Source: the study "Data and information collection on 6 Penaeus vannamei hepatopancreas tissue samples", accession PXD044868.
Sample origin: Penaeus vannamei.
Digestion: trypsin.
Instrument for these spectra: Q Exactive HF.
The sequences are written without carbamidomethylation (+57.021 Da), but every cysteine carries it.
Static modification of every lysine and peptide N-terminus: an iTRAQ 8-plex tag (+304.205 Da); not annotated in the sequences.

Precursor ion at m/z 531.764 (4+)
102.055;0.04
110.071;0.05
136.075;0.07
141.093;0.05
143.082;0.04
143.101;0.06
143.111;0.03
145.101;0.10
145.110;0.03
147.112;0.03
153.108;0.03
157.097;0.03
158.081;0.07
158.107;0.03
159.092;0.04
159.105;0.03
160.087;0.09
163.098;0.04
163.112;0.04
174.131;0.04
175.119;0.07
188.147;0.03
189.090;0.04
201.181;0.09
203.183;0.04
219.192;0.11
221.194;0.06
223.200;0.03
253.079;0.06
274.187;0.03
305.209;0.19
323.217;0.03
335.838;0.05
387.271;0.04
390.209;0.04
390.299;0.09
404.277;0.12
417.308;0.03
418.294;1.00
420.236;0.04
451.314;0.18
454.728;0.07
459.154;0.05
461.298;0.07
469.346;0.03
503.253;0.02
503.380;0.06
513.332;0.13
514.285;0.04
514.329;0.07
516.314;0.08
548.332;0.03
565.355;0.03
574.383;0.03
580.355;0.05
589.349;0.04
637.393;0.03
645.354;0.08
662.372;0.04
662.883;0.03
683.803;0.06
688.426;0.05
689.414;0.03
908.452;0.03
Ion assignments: 102.055 (immonium E), 110.071 (immonium H), 175.119 (y1), 274.187 (y2), 335.838 (b6^3), 387.271 (y3), 390.209 (b4^2), 454.728 (b5^2), 503.253 (b6^2), 516.314 (y4), 645.354 (y5), 683.803 (b9^2), 908.452 (b5)
Match: AHEHEPMDDLEEIVR (90%)
Modified residues: only the fixed ones; Molecular formula: C83[13C]7H142N25[15N]O31S; Share of listed intensity explained: 15%; Organism: Penaeus vannamei; Measured neutral mass: 2123.027 Da